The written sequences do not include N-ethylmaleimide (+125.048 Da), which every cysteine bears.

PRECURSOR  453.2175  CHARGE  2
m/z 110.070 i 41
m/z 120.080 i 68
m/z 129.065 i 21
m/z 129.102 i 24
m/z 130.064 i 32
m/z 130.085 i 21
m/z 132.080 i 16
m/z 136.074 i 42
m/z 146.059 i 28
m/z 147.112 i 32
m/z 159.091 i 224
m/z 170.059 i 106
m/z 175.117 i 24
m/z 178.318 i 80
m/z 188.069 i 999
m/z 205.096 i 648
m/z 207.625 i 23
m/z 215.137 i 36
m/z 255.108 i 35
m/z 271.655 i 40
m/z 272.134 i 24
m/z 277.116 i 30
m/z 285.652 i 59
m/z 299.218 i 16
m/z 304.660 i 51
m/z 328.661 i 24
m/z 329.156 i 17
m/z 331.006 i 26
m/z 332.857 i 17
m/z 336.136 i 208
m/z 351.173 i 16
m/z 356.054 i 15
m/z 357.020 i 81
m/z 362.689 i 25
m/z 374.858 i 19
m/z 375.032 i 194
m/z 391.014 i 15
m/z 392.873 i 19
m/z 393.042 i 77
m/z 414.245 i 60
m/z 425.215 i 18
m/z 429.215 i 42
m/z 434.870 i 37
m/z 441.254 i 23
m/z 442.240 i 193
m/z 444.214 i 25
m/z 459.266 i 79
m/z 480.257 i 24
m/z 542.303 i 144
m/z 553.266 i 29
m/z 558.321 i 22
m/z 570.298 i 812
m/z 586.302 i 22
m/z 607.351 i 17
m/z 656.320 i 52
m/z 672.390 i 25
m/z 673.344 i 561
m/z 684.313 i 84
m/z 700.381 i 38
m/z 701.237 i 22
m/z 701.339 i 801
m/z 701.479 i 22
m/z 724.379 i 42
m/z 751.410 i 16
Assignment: DRGIQMW [good]
PTMs: none; Elemental formula: C39H60N12O11S; Intensity explained: 59%; Backbone bonds with an ion: 5 of 6; Precursor neutral mass: 904.420 Da; Peptide ends: one end was not made by the enzyme; Residues whose order the peaks leave open: D1-R2
Ion assignments: 159.091 imm. W; 205.096 y1; 255.108 b2-NH3; 272.134 b2; 285.652 b5++; 329.156 b3; 336.136 y2; 351.173 b6++; 414.245 a4; 425.215 b4-NH3; 442.240 b4; 444.214 prec-H2O++; 542.303 a5; 553.266 b5-NH3; 570.298 b5; 673.344 a6; 684.313 b6-NH3; 701.339 b6

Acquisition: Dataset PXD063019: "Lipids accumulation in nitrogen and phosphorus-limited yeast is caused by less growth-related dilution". Species in the dataset: Yarrowia lipolytica and Rhodotorula toruloides. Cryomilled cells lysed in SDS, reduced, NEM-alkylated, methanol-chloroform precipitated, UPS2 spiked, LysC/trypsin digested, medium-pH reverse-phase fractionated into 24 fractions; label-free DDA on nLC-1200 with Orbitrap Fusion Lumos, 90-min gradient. Sample conditions: strain: IFO0880; material: cells; method: label-free data-dependent acquisition, Orbitrap Fusion Lumos. The digestion used trypsin. The technique used to fragment the peptides was HCD.